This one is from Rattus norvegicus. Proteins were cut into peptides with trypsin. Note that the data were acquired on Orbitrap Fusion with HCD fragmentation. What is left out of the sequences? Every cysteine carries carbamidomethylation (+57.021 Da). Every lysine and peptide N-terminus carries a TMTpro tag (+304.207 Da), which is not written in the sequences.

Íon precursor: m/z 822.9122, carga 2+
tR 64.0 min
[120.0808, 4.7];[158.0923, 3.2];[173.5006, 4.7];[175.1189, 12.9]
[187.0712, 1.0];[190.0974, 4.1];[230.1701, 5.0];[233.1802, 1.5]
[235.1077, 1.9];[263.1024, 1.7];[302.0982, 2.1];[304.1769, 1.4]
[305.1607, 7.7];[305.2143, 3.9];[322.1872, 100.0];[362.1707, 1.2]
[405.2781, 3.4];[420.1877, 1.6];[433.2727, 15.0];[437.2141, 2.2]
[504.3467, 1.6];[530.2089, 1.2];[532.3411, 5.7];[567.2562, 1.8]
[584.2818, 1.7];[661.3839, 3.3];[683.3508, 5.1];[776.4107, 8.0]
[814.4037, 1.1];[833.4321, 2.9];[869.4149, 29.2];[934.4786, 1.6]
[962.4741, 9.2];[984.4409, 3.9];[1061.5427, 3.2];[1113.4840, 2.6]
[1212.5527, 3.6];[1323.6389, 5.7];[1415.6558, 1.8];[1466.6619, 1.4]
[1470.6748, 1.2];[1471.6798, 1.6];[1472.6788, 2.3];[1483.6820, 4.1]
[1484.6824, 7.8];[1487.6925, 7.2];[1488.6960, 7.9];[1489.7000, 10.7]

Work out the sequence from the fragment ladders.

The 2+ precursor at m/z 822.9122 corresponds to a neutral mass of 1643.810 Da.

From the C-terminus, the y series, with water plus one proton (19.018) as its origin:
y1 175.1189: +156.1011 = R
y2 322.1872: +147.0683 = F
y3 437.2141: +115.0269 = D
y4 584.2818: +147.0677 = F
y5 683.3508: +99.0690 = V
y? 869.4149: +186.0641 = maybe W, or A + D, or E + G; order not shown
y? 984.4409: +115.0260 = D
y? 1113.4840: +129.0431 = E
y? 1212.5527: +99.0687 = V
Last y ion to whole peptide (MH+): 432.26 = Q with the terminal +304.21

The b ladder begins at 1.007 (a proton) and is read from the N-terminus:
b1 433.2727: +432.2654 = Q with the terminal +304.21
b2 532.3411: +99.0684 = V
b3 661.3839: +129.0428 = E
b4 776.4107: +115.0268 = D
b5 833.4321: +57.0214 = G
b6 962.4741: +129.0420 = E
b7 1061.5427: +99.0686 = V
b9 1323.6389: +262.0962 = maybe D + F, or M + M; order not shown
Beyond the last b ion, up to the whole peptide (MH+, less water): 303.17 = maybe F + R; order not shown

Spectrum assigned to QVEDGEVFDFR (calc. 1643.812 Da).

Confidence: 99%
What each peak is:
| m/z | ion |
|---|---|
| 175.12 | y1 |
| 322.19 | y2 |
| 437.21 | y3 |
| 584.28 | y4 |
| 683.35 | y5 |
| 869.41 | y7 |
| 984.44 | y8 |
| 1113.48 | y9 |
| 1212.55 | y10 |
| 433.27 | b1 |
| 532.34 | b2 |
| 661.38 | b3 |
| 776.41 | b4 |
| 833.43 | b5 |
| 962.47 | b6 |
| 1061.54 | b7 |
| 1323.64 | b9 |
| 158.09 | y1-NH3 |
| 304.18 | y2-H2O |
| 305.16 | y2-NH3 |
| 420.19 | y3-NH3 |
| 567.26 | y4-NH3 |
| 405.28 | a1 |
| 504.35 | a2 |
| 934.48 | a6 |
| 814.40 | precursor-NH3²⁺ |
| 187.07 | internal-GE |
| 235.11 | internal-FD-CO |
| 263.10 | internal-FD |
| 302.10 | internal-EDG |
| 362.17 | internal-VFD |
| 120.08 | immonium F |
| 305.21 | intact tag |